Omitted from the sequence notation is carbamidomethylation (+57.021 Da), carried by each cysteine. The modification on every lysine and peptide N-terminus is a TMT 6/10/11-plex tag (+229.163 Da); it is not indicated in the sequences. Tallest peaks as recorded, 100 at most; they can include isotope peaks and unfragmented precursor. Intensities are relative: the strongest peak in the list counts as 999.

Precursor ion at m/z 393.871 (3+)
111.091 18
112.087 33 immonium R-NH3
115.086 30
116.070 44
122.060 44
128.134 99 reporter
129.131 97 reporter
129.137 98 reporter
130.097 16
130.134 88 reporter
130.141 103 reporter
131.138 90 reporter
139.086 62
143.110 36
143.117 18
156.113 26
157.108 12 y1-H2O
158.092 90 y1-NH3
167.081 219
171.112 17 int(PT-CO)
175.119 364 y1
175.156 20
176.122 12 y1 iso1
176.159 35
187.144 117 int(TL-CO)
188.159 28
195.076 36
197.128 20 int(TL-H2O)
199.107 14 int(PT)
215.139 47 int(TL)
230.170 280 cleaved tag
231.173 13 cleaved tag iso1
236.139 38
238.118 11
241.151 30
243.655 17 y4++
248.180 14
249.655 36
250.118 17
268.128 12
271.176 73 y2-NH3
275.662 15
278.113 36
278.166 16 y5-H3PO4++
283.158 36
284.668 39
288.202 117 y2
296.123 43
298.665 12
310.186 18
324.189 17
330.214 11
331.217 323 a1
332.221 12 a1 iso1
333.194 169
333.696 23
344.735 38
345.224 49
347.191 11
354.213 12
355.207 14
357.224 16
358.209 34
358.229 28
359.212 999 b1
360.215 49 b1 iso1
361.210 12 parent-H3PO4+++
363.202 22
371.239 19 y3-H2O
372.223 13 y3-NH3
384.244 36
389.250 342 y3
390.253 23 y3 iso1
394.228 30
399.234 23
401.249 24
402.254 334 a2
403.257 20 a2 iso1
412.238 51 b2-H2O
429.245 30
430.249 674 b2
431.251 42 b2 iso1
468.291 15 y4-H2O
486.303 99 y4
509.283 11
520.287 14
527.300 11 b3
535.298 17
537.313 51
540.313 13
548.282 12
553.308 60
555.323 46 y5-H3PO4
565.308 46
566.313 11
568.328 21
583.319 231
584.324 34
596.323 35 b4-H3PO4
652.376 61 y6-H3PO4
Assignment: EAPS[Phospho]PTLR (confidence 0.99)
Modified residues: phosphorylation on S4 | Monoisotopic mass: 1178.5899 Da | Matched intensity: 70% | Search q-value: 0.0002 | Source protein: Adenomatous polyposis coli protein (APC, P25054) | Residues: 2446-2453 | Taxon: Homo sapiens | Neutral mass: 1178.591 Da

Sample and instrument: Organism of origin: Homo sapiens. Phosphoproteomics of three human biliary tract cancer cell lines treated briefly with the LAT1 inhibitor JPH203 versus untreated controls. Cells were treated for 15 or 30 minutes to find immediate phosphorylation signaling changes. Sample conditions: material: biliary tract cancer cells; strain: KKU-100; time: 30 min; extract: Fe(III)-IMAC phosphopeptide enrichment. Cleavage enzyme: trypsin. Recorded on Q Exactive.